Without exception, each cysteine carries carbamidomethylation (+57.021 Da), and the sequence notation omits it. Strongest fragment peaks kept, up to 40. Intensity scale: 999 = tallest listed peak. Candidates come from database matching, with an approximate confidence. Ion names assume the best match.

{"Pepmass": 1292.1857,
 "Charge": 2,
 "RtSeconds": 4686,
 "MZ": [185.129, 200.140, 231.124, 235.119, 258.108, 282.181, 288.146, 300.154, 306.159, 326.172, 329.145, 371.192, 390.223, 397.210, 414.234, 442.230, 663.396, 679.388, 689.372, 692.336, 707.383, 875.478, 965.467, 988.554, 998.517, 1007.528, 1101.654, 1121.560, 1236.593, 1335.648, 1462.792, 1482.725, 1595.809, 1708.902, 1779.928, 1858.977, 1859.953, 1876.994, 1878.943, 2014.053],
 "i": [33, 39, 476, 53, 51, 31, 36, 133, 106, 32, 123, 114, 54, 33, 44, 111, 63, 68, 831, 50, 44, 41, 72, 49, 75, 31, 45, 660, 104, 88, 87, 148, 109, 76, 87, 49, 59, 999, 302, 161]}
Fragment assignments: none
Top hit: unassigned

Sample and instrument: Organism: Hyphomicrobium sp. MC8b. Experimental condition: strain: MC8b; material: cells; medium: mineral minimal medium; time: exponential phase; genome: PRJEB40967. enzyme=trypsin. Spectra from Q Exactive HF.